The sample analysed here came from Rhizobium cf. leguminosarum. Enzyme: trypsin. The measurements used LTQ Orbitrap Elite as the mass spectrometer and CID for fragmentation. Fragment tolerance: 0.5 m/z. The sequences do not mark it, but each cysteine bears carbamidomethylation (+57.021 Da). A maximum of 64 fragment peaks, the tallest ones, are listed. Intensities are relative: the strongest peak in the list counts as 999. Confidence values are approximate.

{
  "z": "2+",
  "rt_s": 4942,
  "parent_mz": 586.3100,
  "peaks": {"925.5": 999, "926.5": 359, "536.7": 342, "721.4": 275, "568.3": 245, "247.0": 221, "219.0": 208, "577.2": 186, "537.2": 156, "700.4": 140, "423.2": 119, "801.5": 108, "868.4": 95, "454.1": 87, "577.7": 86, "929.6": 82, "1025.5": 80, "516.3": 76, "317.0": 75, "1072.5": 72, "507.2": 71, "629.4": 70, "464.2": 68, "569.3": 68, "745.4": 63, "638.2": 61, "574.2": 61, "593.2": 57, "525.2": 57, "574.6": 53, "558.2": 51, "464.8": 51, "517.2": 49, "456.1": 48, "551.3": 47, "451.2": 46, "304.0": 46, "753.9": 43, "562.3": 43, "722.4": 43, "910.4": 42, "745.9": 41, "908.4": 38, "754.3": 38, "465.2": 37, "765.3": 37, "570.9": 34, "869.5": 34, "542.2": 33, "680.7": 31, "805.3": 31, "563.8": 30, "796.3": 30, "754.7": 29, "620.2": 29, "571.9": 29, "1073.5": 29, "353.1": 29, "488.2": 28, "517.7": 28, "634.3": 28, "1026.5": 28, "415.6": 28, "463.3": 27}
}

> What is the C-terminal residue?
K, that is, lysine.

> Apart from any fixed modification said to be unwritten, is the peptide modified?
No.

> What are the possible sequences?
1. VFGFQEFGIK, probability 0.99

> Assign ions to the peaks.
y4 (464.2), y5 +E (593.2), y6 +Q (721.4), y7 +F (868.4), y8 +G (925.5), y9 +F (1072.5), y9^2+ (536.7), b2 +VF (247.0), b4 +GF (451.2), b9 (1025.5), y8-17 (908.4), y8-18^2+ (454.1), b5-17 (562.3), a2 (219.0), a4 (423.2), a5 (551.3), prec-18^2+ (577.2), y6 isotope (722.4), y7 isotope (869.5), y8 isotope (926.5), b9 isotope (1026.5), y9 isotope (1073.5)

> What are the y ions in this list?
y4, y5, y6, y7, y8 and y9.